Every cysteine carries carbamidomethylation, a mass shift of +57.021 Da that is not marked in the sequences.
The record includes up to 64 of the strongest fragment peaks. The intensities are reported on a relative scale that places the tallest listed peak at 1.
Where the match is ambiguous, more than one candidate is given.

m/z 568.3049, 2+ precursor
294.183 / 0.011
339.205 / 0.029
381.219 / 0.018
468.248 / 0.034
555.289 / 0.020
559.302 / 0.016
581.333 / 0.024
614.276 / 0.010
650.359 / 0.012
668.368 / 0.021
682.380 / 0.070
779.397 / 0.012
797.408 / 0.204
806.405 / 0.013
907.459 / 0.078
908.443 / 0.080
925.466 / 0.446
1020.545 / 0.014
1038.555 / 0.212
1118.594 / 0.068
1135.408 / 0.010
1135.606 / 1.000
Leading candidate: PLQDTISSFK (very strong, 99%)
Modifications: none
Formula: C51H82N12O17
Monoisotopic mass: 1134.5921 Da
Error: +2.8 ppm
Bonds covered: 8 of 9
Measured neutral mass: 1134.595 Da
Order taken from the database: F9-K10
Peak identities:
294.183	y2+
339.205	b3+
381.219	y3+
468.248	y4+
559.302	precursor-H2O++
581.333	y5+
650.359	b6-H2O+
668.368	b6+
682.380	y6+
779.397	y7-H2O+
797.408	y7+
907.459	y8-H2O+
908.443	y8-NH3+
925.466	y8+
1020.545	y9-H2O+
1038.555	y9+
1135.606	precursor+

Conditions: In terms of species, the sample is from Phytophthora nicotianae. Sample details: material: zoospore flagella membrane fraction; time: zoospore stage; medium: V8 liquid medium, then 2% water agar for 7 days, zoospores released in water; extract: membrane-enriched (Mem-PER), SDS-PAGE gel band in-gel tryptic digest. For digestion, trypsin was used. What were the spectra measured on? timsTOF Pro.